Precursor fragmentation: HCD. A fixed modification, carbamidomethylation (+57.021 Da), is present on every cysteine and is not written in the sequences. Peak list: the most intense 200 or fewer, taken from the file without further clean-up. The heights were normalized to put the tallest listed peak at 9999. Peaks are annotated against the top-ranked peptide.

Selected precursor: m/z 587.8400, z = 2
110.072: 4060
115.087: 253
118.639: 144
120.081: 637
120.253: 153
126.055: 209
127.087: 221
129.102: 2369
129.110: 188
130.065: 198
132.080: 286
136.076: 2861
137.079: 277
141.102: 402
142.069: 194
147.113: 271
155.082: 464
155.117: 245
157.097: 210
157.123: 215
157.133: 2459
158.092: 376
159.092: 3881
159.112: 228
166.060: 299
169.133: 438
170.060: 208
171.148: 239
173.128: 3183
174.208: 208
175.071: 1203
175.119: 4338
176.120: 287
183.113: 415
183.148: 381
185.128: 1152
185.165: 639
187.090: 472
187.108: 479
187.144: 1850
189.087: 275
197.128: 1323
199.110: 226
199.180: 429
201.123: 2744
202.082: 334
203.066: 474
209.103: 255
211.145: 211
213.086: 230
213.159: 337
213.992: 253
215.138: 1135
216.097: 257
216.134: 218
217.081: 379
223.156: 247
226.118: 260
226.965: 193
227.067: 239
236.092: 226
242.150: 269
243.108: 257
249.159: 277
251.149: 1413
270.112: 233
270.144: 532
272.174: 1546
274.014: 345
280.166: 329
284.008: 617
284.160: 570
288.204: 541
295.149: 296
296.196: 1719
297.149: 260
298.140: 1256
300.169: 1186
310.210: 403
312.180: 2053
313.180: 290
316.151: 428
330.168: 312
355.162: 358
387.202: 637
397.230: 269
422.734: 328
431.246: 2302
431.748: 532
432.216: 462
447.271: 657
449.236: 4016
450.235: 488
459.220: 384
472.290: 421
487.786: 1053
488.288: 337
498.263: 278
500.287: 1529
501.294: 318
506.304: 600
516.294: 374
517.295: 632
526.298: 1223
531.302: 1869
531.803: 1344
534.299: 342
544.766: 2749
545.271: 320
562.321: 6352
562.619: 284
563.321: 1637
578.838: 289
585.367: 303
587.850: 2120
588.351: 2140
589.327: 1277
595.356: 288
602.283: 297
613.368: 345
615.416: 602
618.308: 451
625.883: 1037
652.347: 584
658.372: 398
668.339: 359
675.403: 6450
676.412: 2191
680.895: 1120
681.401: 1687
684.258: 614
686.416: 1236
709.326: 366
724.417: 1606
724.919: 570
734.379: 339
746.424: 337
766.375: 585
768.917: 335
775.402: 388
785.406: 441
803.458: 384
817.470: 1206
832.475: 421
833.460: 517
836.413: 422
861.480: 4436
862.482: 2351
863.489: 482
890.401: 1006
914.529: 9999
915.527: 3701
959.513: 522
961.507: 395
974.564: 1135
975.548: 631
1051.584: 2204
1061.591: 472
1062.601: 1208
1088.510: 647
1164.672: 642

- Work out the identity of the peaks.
  - 175.12: y1
- 312.18: y2
- 449.24: y3
- 562.32: y4
- 675.40: y5
- 861.48: y6
- 431.25: y6 2+
- 974.56: y7
- 487.79: y7 2+
- 1061.59: y8
- 531.30: y8 2+
- 201.12: b2
- 500.29: b4
- 613.37: b5
- 158.09: y1-NH3
- 295.15: y2-NH3
- 432.22: y3-NH3
- 658.37: y5-NH3
- 422.73: y6-NH3 2+
- 183.11: b2-H2O
- 296.20: b3-H2O
- 595.36: b5-H2O
- 173.13: a2
- 472.29: a4
- 578.84: prec-H2O 2+
- 223.16: int(IH-CO)
- 251.15: int(IH)
- 272.17: int(LW-CO)
- 300.17: int(LW)
- 387.20: int(SLW)
- 501.29: int(LIHH)
- 110.07: imm. H
- 159.09: imm. W
- 176.12: y1 isotope
- 431.75: y6 2+ isotope
- 450.24: y3 isotope
- 488.29: y7 2+ isotope
- 531.80: y8 2+ isotope
- 563.32: y4 isotope
- 676.41: y5 isotope
- 862.48: y6 isotope
- 863.49: y6 2nd isotope

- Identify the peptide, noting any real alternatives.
  1. LSLWLIHHR (0.90)
Probable co-eluting peptide: DSLSPVLHPSDLILTR (3+), giving b2 203.07, b3 316.15, y5 615.42, y7 817.47, y8 914.53, y9 1051.58, y10 1164.67